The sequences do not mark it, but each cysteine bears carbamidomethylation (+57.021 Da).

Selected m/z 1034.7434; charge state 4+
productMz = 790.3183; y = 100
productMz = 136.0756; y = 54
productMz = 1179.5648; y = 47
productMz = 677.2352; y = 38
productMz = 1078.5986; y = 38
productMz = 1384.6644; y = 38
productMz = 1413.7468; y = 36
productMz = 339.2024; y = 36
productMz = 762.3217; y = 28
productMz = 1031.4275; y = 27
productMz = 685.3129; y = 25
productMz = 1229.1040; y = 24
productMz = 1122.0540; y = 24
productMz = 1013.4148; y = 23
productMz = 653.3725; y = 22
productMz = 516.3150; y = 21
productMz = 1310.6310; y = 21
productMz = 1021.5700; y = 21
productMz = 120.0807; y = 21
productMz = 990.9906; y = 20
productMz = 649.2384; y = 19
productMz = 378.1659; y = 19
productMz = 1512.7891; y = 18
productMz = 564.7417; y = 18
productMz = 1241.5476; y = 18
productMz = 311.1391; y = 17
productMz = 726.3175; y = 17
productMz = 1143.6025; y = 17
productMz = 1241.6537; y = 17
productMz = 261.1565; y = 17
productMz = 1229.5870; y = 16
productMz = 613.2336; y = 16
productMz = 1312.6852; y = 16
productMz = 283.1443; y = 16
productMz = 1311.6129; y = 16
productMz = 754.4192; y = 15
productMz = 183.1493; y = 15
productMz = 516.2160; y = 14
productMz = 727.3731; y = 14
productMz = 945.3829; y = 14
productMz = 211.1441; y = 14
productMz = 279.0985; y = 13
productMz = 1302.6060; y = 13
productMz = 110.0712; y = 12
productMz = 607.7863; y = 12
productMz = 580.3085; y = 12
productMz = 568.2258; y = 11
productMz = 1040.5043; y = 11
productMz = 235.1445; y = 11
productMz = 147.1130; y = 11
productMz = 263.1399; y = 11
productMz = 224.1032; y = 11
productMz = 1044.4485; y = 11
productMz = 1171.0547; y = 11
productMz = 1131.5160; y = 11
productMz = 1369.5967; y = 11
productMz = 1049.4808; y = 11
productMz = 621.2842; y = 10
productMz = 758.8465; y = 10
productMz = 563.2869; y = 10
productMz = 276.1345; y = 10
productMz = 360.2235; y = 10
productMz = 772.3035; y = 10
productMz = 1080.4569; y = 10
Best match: YDNM[Oxidation]HIPGSPLQFYVDYVNCGHVTAYGPGLTHGVVNK (confident)
Modifications: oxidation on M4 | Calculated mass: 4134.9357 Da | Error: +2.1 ppm | Bonds covered: 23 of 36 | From protein: Filamin-A (FLNA, P21333) | Protein positions: 1846-1882 | Species: Homo sapiens | Stretches of unproven order: Y1-D2, N3-H5, P7-S9, Y17-V18, N19-V23, P28-L30, G33-V34
Peak identities:
productMz = 790.3183; y = 100; id = b6
productMz = 136.0756; y = 54; id = Imm-Y
productMz = 1179.5648; y = 47; id = y22^2+
productMz = 677.2352; y = 38; id = b5
productMz = 1078.5986; y = 38; id = y11
productMz = 1384.6644; y = 38; id = ?
productMz = 1413.7468; y = 36; id = y14
productMz = 339.2024; y = 36; id = int. PLQ
productMz = 762.3217; y = 28; id = a6
productMz = 1031.4275; y = 27; id = b9
productMz = 685.3129; y = 25; id = b12^2+
productMz = 1229.1040; y = 24; id = y23^2+
productMz = 1122.0540; y = 24; id = y21^2+
productMz = 1013.4148; y = 23; id = b9-H2O
productMz = 653.3725; y = 22; id = y6
productMz = 516.3150; y = 21; id = y5
productMz = 1310.6310; y = 21; id = y24^2+
productMz = 1021.5700; y = 21; id = y10
productMz = 120.0807; y = 21; id = Imm-F
productMz = 990.9906; y = 20; id = y19^2+
productMz = 649.2384; y = 19; id = a5
productMz = 378.1659; y = 19; id = int. YVD
productMz = 1512.7891; y = 18; id = ?
productMz = 564.7417; y = 18; id = b10^2+
productMz = 1241.5476; y = 18; id = b11
productMz = 311.1391; y = 17; id = int. FY
productMz = 726.3175; y = 17; id = b6-CH4SO
productMz = 1143.6025; y = 17; id = ?
productMz = 1241.6537; y = 17; id = y12
productMz = 261.1565; y = 17; id = y2
productMz = 1229.5870; y = 16; id = ?
productMz = 613.2336; y = 16; id = b5-CH4SO
productMz = 1312.6852; y = 16; id = y13
productMz = 283.1443; y = 16; id = int. FY-CO
productMz = 1311.6129; y = 16; id = ?
productMz = 754.4192; y = 15; id = y7
productMz = 183.1493; y = 15; id = int. IP-CO
productMz = 516.2160; y = 14; id = b9^2+
productMz = 727.3731; y = 14; id = ?
productMz = 945.3829; y = 14; id = ?
productMz = 211.1441; y = 14; id = int. IP
productMz = 279.0985; y = 13; id = b2
productMz = 1302.6060; y = 13; id = ?
productMz = 110.0712; y = 12; id = Imm-H
productMz = 607.7863; y = 12; id = ?
productMz = 580.3085; y = 12; id = int. PGSPLQ
productMz = 568.2258; y = 11; id = ?
productMz = 1040.5043; y = 11; id = ?
productMz = 235.1445; y = 11; id = int. YV-CO
productMz = 147.1130; y = 11; id = y1
productMz = 263.1399; y = 11; id = int. YV
productMz = 224.1032; y = 11; id = ?
productMz = 1044.4485; y = 11; id = ?
productMz = 1171.0547; y = 11; id = y22-NH3^2+
productMz = 1131.5160; y = 11; id = ?
productMz = 1369.5967; y = 11; id = ?
productMz = 1049.4808; y = 11; id = ?
productMz = 621.2842; y = 10; id = b11^2+
productMz = 758.8465; y = 10; id = b13^2+
productMz = 563.2869; y = 10; id = ?
productMz = 276.1345; y = 10; id = int. QF
productMz = 360.2235; y = 10; id = y3
productMz = 772.3035; y = 10; id = b6-H2O
productMz = 1080.4569; y = 10; id = ?

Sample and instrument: The sample was sourced from Homo sapiens. The sample: clinical group: histologically normal; time: adult; material: urinary bladder; extract: basic reversed-phase peptide fractionation; method: basic reversed-phase fractionation, LTQ Orbitrap Elite; fraction: 08. The proteins underwent trypsin digestion. Acquired with HCD fragmentation.